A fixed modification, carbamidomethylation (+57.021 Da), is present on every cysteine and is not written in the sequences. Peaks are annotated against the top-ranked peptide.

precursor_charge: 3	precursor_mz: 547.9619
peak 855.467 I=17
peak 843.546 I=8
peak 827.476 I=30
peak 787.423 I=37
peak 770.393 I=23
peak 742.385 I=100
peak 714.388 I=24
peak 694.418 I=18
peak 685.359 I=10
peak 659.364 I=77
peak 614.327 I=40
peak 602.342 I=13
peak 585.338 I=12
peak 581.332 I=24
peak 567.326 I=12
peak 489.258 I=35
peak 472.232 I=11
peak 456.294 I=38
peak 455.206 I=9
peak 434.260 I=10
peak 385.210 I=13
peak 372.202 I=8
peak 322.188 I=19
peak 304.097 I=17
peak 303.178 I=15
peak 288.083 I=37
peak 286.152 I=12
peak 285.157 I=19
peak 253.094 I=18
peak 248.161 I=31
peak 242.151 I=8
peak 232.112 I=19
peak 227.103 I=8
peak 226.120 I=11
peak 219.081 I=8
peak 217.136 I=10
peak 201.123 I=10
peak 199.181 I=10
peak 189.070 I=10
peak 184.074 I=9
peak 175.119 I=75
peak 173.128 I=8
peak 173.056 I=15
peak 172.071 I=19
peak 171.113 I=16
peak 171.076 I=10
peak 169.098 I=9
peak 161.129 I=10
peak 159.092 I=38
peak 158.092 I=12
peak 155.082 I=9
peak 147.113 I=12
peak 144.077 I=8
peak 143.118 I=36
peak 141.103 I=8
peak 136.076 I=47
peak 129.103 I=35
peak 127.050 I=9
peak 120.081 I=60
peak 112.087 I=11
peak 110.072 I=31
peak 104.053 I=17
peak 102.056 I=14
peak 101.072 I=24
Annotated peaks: 175.119 (y1 +R); 303.178 (y2 +Q); 489.258 (y3 +W); 602.342 (y4 +L); 659.364 (y5 +G); 787.423 (y6 +Q); 372.202 (b3 +RQS); 614.327 (b5 +LE); 685.359 (b6 +A); 742.385 (b7 +G); 855.467 (b8 +L); 158.092 (y1-17); 286.152 (y2-17); 472.232 (y3-17); 770.393 (y6-17); 714.388 (a7); 827.476 (a8); 242.151 (int AGL); 101.072 (immonium Q); 102.056 (immonium E); 112.087 (immonium R-17); 159.092 (immonium W)
Leading candidate: RQSLEAGLQGLWQR [strong]
PTMs: none | Molecular formula: C71H116N24O21 | Error: -6.6 ppm | Matched intensity: 46% | Cleavages seen: 10 of 13 | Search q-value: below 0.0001 | Protein: Small ribosomal subunit protein mS26 (pet123, Q7SHR9) | Residues: 132-145 | Stretches of unproven order: R1-S3, L4-E5

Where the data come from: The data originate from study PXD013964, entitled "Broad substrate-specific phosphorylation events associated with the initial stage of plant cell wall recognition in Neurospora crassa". Origin (species): Neurospora crassa. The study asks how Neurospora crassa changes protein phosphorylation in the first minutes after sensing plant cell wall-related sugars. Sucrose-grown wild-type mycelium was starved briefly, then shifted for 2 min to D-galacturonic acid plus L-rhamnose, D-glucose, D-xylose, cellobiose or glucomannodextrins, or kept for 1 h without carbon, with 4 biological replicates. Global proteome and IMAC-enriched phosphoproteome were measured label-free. Sample conditions: strain: FGSC 2489; genotype: wild type; medium: Vogel's salts, pre-grown on 2% sucrose; treatment: D-galacturonic acid + L-rhamnose; dose: 1 mM each; time: 2 minute. Digestion was done with trypsin. Acquisition instrument: Q Exactive.